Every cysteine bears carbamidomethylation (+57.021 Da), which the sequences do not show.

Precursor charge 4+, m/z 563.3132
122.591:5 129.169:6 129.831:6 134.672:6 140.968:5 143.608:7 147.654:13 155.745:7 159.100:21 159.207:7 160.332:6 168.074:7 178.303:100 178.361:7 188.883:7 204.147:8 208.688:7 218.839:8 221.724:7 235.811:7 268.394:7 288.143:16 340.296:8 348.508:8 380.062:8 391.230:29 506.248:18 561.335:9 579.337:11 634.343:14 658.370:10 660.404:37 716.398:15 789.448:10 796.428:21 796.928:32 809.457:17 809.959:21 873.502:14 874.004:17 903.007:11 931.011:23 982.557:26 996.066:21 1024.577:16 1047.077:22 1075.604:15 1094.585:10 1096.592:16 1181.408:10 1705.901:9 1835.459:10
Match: STGKGIVEFASKPAARKAFER (confidence 99%)
Modified residues: none; Precursor error: -1.9 ppm; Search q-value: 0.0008; From protein: Splicing factor, proline- and glutamine-rich (SFPQ, P23246); Observed mass: 2249.224 Da
Ions assigned:
122.591 5 ?
129.169 6 ?
129.831 6 ?
134.672 6 ?
140.968 5 ?
143.608 7 ?
147.654 13 ?
155.745 7 ?
159.100 21 z1
159.207 7 ?
160.332 6 ?
168.074 7 ?
178.303 100 ?
178.361 7 ?
188.883 7 ?
204.147 8 ?
208.688 7 ?
218.839 8 ?
221.724 7 ?
235.811 7 ?
268.394 7 ?
288.143 16 z2
340.296 8 ?
348.508 8 ?
380.062 8 ?
391.230 29 c4
506.248 18 z4
561.335 9 c6
579.337 11 z10^2
634.343 14 z5
658.370 10 z12^2
660.404 37 c7
716.398 15 z20^3
789.448 10 c8
796.428 21 z14^2
796.928 32 z14^2 13C
809.457 17 c16^2
809.959 21 c16^2 13C
873.502 14 c17^2
874.004 17 c17^2 13C
903.007 11 ?
931.011 23 z17^2
982.557 26 c19^2
996.066 21 ?
1024.577 16 ?
1047.077 22 c20^2
1075.604 15 ?
1094.585 10 c11
1096.592 16 ?
1181.408 10 ?
1705.901 9 ?
1835.459 10 ?

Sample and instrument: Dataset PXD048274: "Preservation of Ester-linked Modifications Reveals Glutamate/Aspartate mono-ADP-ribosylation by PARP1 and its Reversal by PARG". Species sampled: Homo sapiens. The sample: strain: U2OS; material: cells; genotype: HPF1 knockout; treatment: hydrogen peroxide; dose: 2 mM; time: 10 min; extract: nuclear soluble fraction, mono-ADP-ribose peptide enrichment. Proteins were proteolysed with trypsin. Setup: Orbitrap Fusion Lumos, ETD.